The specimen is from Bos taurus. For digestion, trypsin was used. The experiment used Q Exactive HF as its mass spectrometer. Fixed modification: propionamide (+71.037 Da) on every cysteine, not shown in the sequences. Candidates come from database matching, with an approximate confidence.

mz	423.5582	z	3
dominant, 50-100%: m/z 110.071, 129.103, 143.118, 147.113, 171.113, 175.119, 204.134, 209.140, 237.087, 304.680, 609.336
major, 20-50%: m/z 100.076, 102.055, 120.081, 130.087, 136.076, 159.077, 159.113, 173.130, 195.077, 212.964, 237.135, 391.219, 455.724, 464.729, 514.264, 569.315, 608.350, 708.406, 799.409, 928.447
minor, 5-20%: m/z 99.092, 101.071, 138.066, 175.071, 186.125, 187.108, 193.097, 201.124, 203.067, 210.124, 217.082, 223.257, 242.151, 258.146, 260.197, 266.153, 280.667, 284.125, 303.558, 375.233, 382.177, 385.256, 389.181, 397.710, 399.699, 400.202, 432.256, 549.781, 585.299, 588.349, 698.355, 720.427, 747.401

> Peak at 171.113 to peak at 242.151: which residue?
Gap 71.038: alanine (A), residue mass 71.037.

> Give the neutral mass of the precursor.
(m/z − 1.00728) × 3 = 1267.653 Da.

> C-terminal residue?
It is arginine (R).

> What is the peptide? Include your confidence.
VAAVETEHGSIR
ID confidence: near certain, 99%
Runners-up: none

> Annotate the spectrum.
175.119: y1+ +R; 375.233: y3+ +SI; 432.256: y4+ +G; 569.315: y5+ +H; 698.355: y6+ +E; 799.409: y7+ +T; 400.202: y7++; 928.447: y8+ +E; 464.729: y8++; 514.264: y9++ +V; 549.781: y10++ +A; 585.299: y11++ +A; 171.113: b2+ +VA; 242.151: b3+ +A; 455.724: y8-H2O++; 143.118: a2+; 258.146: internal GSI; 102.055: Imm-E; 110.071: Imm-H

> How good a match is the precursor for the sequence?
From the calculated m/z, 423.5580, an error of +0.6 ppm follows.

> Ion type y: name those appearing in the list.
y1, y3, y4, y5, y6, y7, y8, y9, y10 and y11.